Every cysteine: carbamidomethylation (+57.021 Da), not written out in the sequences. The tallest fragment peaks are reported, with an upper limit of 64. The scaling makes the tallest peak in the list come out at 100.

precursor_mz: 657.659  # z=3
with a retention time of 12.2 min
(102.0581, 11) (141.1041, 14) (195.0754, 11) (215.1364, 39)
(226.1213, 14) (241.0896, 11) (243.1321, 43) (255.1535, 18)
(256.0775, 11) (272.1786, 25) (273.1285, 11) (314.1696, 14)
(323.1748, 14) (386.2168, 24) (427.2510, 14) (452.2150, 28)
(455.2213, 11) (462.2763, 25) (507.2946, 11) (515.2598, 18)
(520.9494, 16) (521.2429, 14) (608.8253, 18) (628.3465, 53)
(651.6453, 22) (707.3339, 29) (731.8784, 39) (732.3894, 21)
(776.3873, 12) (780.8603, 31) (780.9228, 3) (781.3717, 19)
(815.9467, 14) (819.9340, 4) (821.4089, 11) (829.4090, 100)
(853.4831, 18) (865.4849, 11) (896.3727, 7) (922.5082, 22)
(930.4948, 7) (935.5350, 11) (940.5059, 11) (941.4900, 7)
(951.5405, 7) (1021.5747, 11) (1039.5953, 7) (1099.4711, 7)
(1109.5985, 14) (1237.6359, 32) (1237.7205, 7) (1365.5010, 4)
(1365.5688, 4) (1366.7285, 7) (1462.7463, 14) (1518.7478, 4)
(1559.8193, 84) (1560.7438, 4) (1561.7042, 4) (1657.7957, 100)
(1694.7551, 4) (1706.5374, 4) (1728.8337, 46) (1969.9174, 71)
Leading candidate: ELAPPQES(ph)VSPKLENPR
Certainty: about even
Other contenders: ELAPPQESVS(ph)PKLENPR (about even)
Precursor neutral mass: 1969.955 Da
Peak annotations (first sequence):
y3+	386.2168
y4+	515.2598
y5+	628.3465
y7+	853.4831
y7++	427.2510
y8+	940.5059
y9+	1039.5953
y13+	1560.7438
y13++	780.8603
y14+	1657.7957
y14++	829.4090
y15+	1728.8337
b2+	243.1321
b3+	314.1696
y8-H2O+	922.5082
y9-H2O+	1021.5747
y11-H3PO4+	1237.6359
y13-H3PO4+	1462.7463
y13-H3PO4++	731.8784
y14-H3PO4+	1559.8193
y15-H3PO4++	815.9467
a2+	215.1364
precursor-H2O+++	651.6453
internal-PPQE	452.2150

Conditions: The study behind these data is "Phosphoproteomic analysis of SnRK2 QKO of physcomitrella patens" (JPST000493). Protease used: trypsin. Mass spectrometer used: TripleTOF 5600.